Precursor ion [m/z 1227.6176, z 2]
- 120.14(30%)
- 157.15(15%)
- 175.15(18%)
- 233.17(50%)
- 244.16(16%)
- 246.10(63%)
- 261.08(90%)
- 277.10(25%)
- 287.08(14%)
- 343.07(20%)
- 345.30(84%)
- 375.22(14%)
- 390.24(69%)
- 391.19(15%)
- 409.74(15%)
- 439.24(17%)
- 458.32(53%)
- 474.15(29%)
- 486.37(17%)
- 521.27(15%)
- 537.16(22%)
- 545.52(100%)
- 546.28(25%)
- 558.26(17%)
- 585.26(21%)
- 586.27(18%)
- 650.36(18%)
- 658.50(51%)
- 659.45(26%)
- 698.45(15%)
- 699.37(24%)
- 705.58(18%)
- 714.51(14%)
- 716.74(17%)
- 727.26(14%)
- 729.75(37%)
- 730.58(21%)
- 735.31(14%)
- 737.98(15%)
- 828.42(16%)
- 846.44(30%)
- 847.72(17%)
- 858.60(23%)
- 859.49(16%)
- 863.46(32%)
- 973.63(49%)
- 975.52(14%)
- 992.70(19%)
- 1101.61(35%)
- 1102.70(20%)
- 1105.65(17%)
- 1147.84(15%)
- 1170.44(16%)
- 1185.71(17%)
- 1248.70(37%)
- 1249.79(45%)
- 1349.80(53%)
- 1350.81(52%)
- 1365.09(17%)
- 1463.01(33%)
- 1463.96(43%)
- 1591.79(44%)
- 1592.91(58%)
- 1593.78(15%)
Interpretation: LFEMENVELTFQDEALSLVAR
Reliability: confident
Other candidates: none
Elemental formula: C109H172N26O36S; Theoretical neutral mass: 2453.2148 Da; Precursor mass error: +2.4 ppm; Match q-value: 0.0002; Protein match: ATP-dependent Clp protease ATP-binding subunit ClpX (clpX, A9W5F6); Protein positions: 337-357; Taxon: Methylorubrum extorquens; Neutral mass: 2453.221 Da; Stretches of unproven order: L1-F2, N6-V7, E14-A15
Assignments: 545.52 y5, 261.08 b2, 345.30 y3, 390.24 b3, 246.10 y2, 1349.80 y12, 458.32 y4, 1350.81 y12 13C, 658.50 y6, 233.17 a2, 973.63 y9, 1591.79 y14, 1248.70 y11, 1101.61 y10, 1463.01 y13, 863.46 b7, 846.44 b7-NH3, 120.14 imm. F, 659.45 y6 13C, 858.60 y8, 1102.70 y10 13C, 992.70 b8, 175.15 y1, 650.36 b5, 1105.65 b9, 244.16 b2-NH3, 859.49 y8 13C, 521.27 b4, 391.19 b3 13C, 157.15 y1-H2O, 975.52 b8-NH3

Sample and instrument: Species: Methylorubrum extorquens PA1. Digestion protease: trypsin. Acquired on Orbitrap Fusion with HCD. Fragment masses are of low resolution, good to about 0.5 m/z.